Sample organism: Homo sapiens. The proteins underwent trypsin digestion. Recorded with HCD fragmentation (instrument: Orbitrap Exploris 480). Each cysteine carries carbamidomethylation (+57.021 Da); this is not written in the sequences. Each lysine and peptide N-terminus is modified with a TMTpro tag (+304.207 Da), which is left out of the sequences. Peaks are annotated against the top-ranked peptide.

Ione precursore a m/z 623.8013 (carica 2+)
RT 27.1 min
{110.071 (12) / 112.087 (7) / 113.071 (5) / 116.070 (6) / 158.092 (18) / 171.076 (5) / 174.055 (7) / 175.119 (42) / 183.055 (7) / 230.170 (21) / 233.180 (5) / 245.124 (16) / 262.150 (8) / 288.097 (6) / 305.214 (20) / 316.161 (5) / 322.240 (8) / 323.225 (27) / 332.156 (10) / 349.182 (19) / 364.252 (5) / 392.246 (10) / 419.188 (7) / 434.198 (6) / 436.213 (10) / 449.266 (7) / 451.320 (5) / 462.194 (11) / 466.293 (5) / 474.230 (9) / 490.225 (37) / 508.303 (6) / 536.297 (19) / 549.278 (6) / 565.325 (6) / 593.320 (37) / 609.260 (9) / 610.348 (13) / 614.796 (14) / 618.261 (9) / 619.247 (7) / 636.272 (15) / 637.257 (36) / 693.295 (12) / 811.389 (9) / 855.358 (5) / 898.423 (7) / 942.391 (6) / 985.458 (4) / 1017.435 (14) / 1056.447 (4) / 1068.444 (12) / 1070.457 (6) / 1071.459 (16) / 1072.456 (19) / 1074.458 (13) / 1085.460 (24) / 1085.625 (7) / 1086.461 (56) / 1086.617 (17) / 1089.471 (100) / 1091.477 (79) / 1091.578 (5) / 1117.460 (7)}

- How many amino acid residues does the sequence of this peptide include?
  It contains 9 residues.

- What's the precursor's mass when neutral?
  A neutral mass of 1245.588 Da follows from (m/z − 1.00728) × 2.

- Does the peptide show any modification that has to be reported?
  Yep: dioxidation on W5.

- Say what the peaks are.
  y1 175.119, y2 262.150, y3 349.182, y4 436.213, y8 855.358, b1 392.246, b2 449.266, b3 536.297, b4 593.320, b5 811.389, b6 898.423, b7 985.458, y1-17 158.092, y2-17 245.124, y3-17 332.156, y4-17 419.188, y5-18 636.272, y5-17 637.257, y6-18 693.295, a1 364.252, a3 508.303, a4 565.325, precursor-18(2+) 614.796, imm(R-17) 112.087, tag ion 305.214

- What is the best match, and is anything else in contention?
  SGSGW(+31.99)SSSR (90%)

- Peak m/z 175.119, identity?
  At m/z 175.119: y1, corresponding to the last residue (R), charge 1+.